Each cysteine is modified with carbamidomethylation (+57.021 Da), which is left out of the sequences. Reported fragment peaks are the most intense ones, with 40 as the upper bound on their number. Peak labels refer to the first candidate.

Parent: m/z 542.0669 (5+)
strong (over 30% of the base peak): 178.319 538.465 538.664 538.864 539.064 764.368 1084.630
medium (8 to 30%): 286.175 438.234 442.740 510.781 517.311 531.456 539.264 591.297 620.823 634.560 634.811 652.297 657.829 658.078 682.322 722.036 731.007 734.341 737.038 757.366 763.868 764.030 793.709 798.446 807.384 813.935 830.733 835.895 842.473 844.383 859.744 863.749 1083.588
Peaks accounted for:
ion	m/z
z5	517.311
z11++	591.297
z14++ +DNG	734.341
z16++ +YG	844.383
z21+++	757.366
z24+++ +ATF	863.749
c4	438.234
c6 +M[+15.9949]P	682.322
c9++ +KPL	510.781
c11++ +YG	620.823
c14++ +DNG	763.868
c15++ +S	807.384
c16++ +G	835.895
c18+++ +M[+15.9949]H	652.297
c20+++ +VH	731.007
c21+++ +V	764.030
c23+++ +SI	830.733
c24+++ +S	859.744
prec-H2O^5	538.465
prec-NH3^5	538.664
prec-NH3^5 13C	538.864
prec-NH3^5 13C2	539.064
prec-NH3^5 13C3	539.264
First choice: TATFM[+15.9949]PKPLYGDNGSGM[+15.9949]HVHVSISK - 0.99
Mods: oxidation on M5 and oxidation on M17
Error: +1.5 ppm
Precursor neutral mass: 2705.298 Da
Order not fixed by the main ion series: A2-F4, M5-P6, K7-L9, Y10-G11, D12-G14, M17-H18, V19-H20, S22-I23

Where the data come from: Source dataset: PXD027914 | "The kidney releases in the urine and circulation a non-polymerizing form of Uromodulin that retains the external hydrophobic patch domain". Conditions of this sample: organism: Homo sapiens; method: Orbitrap Fusion Lumos, trypsin digest, EThcD. The sample was digested using trypsin. How were the ions fragmented? By EThcD.